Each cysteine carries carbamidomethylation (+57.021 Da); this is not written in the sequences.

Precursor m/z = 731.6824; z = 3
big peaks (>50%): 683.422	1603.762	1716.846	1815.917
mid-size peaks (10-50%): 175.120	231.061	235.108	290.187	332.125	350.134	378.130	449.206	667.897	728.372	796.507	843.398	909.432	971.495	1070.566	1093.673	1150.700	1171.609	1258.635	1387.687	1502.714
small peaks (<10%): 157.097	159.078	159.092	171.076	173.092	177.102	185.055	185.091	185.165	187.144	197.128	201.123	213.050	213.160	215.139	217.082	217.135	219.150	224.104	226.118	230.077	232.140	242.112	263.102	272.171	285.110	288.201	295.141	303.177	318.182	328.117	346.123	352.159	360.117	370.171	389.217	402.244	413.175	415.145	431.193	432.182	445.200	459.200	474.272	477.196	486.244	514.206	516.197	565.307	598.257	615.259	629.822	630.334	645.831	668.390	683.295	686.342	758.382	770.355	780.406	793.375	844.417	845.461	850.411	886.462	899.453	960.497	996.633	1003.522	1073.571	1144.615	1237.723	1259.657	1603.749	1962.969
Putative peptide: DN[Deamidated]FVITDESTVKDYYNIR
P(correct): 98%
Intensity explained: 62%
Cleavages seen: 16 of 17
Measured neutral mass: 2192.025 Da
Order not fixed by the main ion series: D1-N2
Peak annotations:
  175.120 y1
  185.165 VI-CO internal
  187.144 IT-CO internal
  197.128 IT-H2O internal
  201.123 TV internal
  213.050 b2-H2O
  213.160 VI internal
  215.139 IT internal
  217.082 TD internal
  231.061 b2
  235.108 N[Deamidated]F-CO internal
  263.102 N[Deamidated]F internal
  288.201 y2
  346.123 TDE internal
  350.134 a3
  360.117 b3-H2O
  378.130 b3
  402.244 y3
  449.206 a4
  477.196 b4
  486.244 y7^2
  565.307 y4
  629.822 y10^2
  728.372 y5
  793.375 y13-H2O^2
  843.398 y6
  850.411 y14-NH3^2
  899.453 y15-H2O^2
  971.495 y7
  1070.566 y8
  1171.609 y9
  1258.635 y10
  1387.687 y11
  1502.714 y12
  1603.762 y13
  1716.846 y14
  1815.917 y15
  1962.969 y16

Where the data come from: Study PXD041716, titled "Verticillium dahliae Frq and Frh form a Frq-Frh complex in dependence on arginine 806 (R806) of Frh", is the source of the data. The sample under study is from Verticillium dahliae JR2. Recorded for this sample: strain: JR2; material: mycelium; medium: simulated xylem medium; time: 2 days; extract: GFP pull-down eluate. The protease used was trypsin. Spectra from Q Exactive HF. Charge deconvolution was applied to those fragments whose charge was readable.